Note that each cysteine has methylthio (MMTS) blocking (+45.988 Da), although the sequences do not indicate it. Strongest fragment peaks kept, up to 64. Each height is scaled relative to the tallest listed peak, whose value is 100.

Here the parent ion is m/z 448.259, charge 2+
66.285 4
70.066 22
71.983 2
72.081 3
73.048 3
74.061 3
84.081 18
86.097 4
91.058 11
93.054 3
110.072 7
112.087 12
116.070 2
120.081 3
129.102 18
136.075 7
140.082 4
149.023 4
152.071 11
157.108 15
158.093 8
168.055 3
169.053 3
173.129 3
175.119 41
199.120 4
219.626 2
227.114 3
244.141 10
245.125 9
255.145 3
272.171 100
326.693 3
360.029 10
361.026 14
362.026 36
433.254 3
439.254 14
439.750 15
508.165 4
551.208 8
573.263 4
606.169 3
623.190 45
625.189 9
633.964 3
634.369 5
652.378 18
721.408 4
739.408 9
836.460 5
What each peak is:
- 70.066: immonium P
- 72.081: immonium V
- 112.087: immonium R-NH3
- 157.108: y1-H2O
- 158.093: y1-NH3
- 175.119: y1
- 219.626: b4(2+)
- 227.114: b2-NH3
- 244.141: b2
- 245.125: y2-NH3
- 326.693: y6(2+)
- 439.254: precursor-H2O(2+)
- 439.750: precursor-NH3(2+)
- 634.369: b6
- 652.378: y6
- 721.408: b7
- 739.408: y7
Match: RSPPPVSR (confidence 0.99)
Modifications: none
Formula: C38H66N14O11
Calculated monoisotopic mass: 894.5035 Da
Intensity explained: 35%
Cleavages seen: 5 of 7
Taxon: Saccharomyces cerevisiae

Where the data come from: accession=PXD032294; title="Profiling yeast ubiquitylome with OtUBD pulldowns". Sample species: Saccharomyces cerevisiae. Proteins were subjected to digestion with trypsin. Spectra from Q Exactive.